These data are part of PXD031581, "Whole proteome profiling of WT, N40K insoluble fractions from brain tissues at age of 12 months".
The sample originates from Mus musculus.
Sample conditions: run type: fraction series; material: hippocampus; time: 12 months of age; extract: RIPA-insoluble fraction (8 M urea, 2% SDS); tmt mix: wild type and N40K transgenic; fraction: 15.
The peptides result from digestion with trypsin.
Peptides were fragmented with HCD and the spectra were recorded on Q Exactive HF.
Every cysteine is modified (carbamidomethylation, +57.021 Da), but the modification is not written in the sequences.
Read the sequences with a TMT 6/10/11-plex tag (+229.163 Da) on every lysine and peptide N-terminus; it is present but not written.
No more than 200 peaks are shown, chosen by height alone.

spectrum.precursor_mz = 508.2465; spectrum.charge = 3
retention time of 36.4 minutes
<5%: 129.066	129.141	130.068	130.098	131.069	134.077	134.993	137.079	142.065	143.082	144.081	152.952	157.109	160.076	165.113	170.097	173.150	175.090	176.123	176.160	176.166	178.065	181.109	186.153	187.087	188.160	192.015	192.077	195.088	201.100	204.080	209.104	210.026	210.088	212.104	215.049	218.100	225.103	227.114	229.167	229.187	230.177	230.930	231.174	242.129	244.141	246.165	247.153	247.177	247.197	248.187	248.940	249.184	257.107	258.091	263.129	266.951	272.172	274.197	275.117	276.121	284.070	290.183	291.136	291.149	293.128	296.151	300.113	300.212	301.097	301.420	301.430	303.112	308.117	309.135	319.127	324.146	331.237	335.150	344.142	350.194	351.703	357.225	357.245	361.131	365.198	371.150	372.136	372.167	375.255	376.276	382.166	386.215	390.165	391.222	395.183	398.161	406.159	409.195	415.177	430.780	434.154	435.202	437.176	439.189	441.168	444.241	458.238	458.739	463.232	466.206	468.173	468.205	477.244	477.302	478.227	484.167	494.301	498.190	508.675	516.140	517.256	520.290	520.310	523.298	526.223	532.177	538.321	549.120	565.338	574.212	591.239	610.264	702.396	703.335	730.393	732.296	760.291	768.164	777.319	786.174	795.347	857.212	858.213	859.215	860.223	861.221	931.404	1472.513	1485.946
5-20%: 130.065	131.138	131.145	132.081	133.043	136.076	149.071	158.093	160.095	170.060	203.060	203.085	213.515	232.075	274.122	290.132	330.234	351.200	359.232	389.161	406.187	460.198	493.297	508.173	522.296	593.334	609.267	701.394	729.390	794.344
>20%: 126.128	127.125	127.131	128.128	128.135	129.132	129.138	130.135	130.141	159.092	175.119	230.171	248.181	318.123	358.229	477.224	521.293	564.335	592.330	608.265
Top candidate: QYAHWMAACR
Confidence: confident, 99%
Next best: none
Modifications: only the fixed ones
Mass error: +0.3 ppm
Explained intensity: 78%
Bond coverage: 9 of 9
Annotated peaks: 126.128 reporter | 127.125 reporter | 127.131 reporter | 128.128 reporter | 128.135 reporter | 129.132 reporter | 129.138 reporter | 129.141 reporter | 130.135 reporter | 130.141 reporter | 131.138 reporter | 131.145 reporter | 133.043 immonium C(cam) | 136.076 immonium Y | 137.079 immonium Y M+1 | 143.082 int. AA | 157.109 y1-18 | 158.093 y1-17 | 159.092 immonium W | 160.095 immonium W M+1 | 175.090 int. MA-28 | 175.119 y1 | 176.123 y1 M+1 | 181.109 int. AH-28 | 203.085 int. MA | 204.080 int. AC-28 | 209.104 int. AH | 230.171 tag ion | 231.174 tag ion M+1 | 232.075 int. AC | 274.122 int. MAA | 296.151 int. HW-28 | 303.112 int. AAC | 318.123 y2-17 | 319.127 y2-17 M+1 | 324.146 int. HW | 330.234 a1 | 331.237 a1 M+1 | 335.150 y2 | 358.229 b1 | 359.232 b1 M+1 | 365.198 b4^2 | 372.167 int. YAH | 389.161 y3-17 | 390.165 y3-17 M+1 | 395.183 int. AHW | 406.187 y3 | 434.154 int. MAAC | 458.238 b5^2 | 458.739 b5^2 M+1 | 460.198 y4-17 | 466.206 y7^2 | 477.224 y4 | 478.227 y4 M+1 | 493.297 a2 | 494.301 a2 M+1 | 521.293 b2 | 522.296 b2 M+1 | 523.298 b2 M+2 | 526.223 int. AHWM | 564.335 a3 | 565.338 a3 M+1 | 591.239 y5-17 | 592.330 b3 | 593.334 b3 M+1 | 608.265 y5 | 609.267 y5 M+1 | 701.394 a4 | 702.396 a4 M+1 | 729.390 b4 | 730.393 b4 M+1 | 777.319 y6-17 | 794.344 y6 | 795.347 y6 M+1 | 931.404 y7